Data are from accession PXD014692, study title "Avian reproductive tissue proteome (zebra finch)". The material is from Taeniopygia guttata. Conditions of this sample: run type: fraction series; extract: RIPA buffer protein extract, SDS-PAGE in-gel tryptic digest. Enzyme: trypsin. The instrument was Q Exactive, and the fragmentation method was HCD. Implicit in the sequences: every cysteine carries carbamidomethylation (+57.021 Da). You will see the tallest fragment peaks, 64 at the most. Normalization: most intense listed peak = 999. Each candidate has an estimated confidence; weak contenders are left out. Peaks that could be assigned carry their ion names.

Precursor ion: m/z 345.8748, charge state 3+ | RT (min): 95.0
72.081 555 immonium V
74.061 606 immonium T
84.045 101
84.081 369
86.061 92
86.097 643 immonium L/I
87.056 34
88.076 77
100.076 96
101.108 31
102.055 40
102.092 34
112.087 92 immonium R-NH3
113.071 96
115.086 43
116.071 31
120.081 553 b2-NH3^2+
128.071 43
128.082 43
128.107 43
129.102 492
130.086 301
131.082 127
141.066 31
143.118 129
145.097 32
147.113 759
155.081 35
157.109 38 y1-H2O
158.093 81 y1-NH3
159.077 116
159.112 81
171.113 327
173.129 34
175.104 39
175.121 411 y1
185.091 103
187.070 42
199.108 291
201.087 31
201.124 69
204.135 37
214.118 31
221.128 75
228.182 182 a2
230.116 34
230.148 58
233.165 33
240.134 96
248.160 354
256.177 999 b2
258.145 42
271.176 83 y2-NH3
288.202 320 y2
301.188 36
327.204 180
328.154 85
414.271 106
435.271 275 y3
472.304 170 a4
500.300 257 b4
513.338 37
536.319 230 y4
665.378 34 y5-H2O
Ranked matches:
1. RVPFTFLR: 99%
PTMs: none | Elemental formula: C50H78N14O10 | Calculated monoisotopic mass: 1034.6025 Da | Mass error: +0.0 ppm | Backbone bonds with an ion: 5 of 7 | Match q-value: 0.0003 | Taxon: Taeniopygia guttata | Neutral mass: 1034.603 Da | Order not fixed by the main ion series: R1-V2, P3-F4